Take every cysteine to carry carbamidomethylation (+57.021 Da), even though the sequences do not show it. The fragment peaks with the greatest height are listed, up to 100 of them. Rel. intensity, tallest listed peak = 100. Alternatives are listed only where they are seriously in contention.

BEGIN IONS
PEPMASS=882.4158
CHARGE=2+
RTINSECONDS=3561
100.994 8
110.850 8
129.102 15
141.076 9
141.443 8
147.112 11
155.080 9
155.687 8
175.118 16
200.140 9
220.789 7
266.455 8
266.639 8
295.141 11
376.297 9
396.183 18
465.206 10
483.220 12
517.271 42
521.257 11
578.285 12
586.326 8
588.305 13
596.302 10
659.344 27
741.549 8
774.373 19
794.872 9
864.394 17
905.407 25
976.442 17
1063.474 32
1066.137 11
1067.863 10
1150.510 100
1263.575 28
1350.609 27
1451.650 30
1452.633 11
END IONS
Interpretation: GPGTTSISSAMDAAPSSAR
Confidence: high
Chemical formula: C70H118N22O29S
Mass error: +0.8 ppm
Explained intensity: 67%
Fragment ions:
- b(2), 155.080
- y(1), 175.118
- b(4)-H2O, 295.141
- b(5)-H2O, 396.183
- b(6)-H2O, 483.220
- y(5), 517.271
- y(6), 588.305
- b(7)-H2O, 596.302
- y(7), 659.344
- y(8), 774.373
- y(9), 905.407
- y(10), 976.442
- y(11), 1063.474
- y(12), 1150.510
- y(13), 1263.575
- y(14), 1350.609
- y(15), 1451.650

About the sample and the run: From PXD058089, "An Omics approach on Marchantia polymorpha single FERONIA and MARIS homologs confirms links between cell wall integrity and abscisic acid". The sample was prepared from Marchantia polymorpha. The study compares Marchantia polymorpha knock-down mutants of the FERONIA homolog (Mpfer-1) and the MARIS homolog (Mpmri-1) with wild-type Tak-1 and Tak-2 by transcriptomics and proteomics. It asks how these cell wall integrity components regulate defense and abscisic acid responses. Conditions of this sample: run type: fraction series; material: thallus with rhizoids; pooled conditions: Tak-1, Tak-2, Mpfer-1, Mpmri-1; extract: strong cation exchange fractionation; fraction: SCX fraction 6. Enzymatic digestion was performed using trypsin. Acquisition details: instrument Q Exactive Plus, fragmentation HCD.